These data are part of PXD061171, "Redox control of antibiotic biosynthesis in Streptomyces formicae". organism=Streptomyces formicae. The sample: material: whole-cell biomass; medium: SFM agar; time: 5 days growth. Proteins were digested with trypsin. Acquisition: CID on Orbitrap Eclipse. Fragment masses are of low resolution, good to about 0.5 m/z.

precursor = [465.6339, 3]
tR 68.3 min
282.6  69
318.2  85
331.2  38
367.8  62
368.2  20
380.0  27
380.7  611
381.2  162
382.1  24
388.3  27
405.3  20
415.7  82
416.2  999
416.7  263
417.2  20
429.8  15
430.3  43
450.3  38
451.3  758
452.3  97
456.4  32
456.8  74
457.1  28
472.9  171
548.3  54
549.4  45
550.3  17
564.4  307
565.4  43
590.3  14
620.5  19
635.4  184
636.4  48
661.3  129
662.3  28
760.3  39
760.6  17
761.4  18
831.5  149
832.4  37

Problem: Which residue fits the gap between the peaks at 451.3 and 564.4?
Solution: It works out to 113.1, which fits leucine or isoleucine (L/I) (residue mass 113.1).

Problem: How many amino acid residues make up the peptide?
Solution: A total of 7 residues.

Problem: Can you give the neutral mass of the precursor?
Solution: That works out to 1393.880 Da: (m/z − 1.00728) × 3.

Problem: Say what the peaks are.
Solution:
- 318.2: y3++
- 367.8: y4++
- 380.7: b4++
- 416.2: b5++
- 451.3: y1
- 452.3: y1 M+1
- 472.9: b6++
- 548.3: b2
- 564.4: y2
- 565.4: y2 M+1
- 635.4: y3
- 636.4: y3 M+1
- 661.3: b3
- 662.3: b3 M+1
- 831.5: b5
- 832.4: b5 M+1

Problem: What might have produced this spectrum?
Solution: (tmtpro)-DQIVALK(tmtpro)
Reliability: 99%
Competing matches: -

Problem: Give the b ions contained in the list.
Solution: b2, b3, b4, b5 and b6.

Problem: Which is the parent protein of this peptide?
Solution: AAA ATPase forming ring-shaped complexes (arc, A0A291Q4L0), residues 79 to 85.